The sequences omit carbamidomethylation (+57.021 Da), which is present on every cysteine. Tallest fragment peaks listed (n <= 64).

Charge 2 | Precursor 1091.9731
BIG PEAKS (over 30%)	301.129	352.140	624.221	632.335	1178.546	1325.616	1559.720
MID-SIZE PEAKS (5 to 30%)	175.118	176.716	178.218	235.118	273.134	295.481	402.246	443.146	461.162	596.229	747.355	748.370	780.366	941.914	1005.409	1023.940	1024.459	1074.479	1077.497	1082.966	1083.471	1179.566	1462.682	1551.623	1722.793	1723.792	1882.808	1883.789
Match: HYCYPHFTCAVDTENIR (prob. 99%)
Chemical formula: C95H135N27O29S2 | Calculated monoisotopic mass: 2181.9360 Da | Precursor mass error: -2.0 ppm | Intensity explained: 79% | Bond coverage: 11 of 16 | Neutral mass: 2181.932 Da | Order not shown by the fragments: H1-Y2, C9-V11, T13-E14, N15-I16
Interpreted peaks: 1559.72 = y13, 301.13 = b2, 632.34 = y5, 1178.55 = y10, 624.22 = b4, 1325.62 = y11, 461.16 = b3, 273.13 = a2, 1882.81 = y15, 941.91 = y15^2+, 1083.47 = parent-17^2+, 780.37 = y13^2+, 1462.68 = y12, 1723.79 = y14 isotope, 596.23 = a4, 443.15 = b3-18, 1722.79 = y14, 1551.62 = b12, 747.36 = y6, 1077.50 = y9, 175.12 = y1, 235.12 = PH internal, 1005.41 = b7, 402.25 = y3, 1082.97 = parent-18^2+

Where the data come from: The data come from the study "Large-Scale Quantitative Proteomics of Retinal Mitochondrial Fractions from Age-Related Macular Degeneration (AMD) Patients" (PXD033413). The sample is from Homo sapiens. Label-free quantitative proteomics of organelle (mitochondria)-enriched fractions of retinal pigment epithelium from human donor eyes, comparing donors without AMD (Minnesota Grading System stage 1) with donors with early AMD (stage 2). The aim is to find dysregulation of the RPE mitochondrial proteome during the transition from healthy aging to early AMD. Recorded for this sample: material: retinal pigment epithelium, organelle-enriched fraction; clinical group: early AMD (Minnesota Grading System stage 2). Peptides were produced with trypsin as the protease. Measured on Orbitrap Fusion Lumos.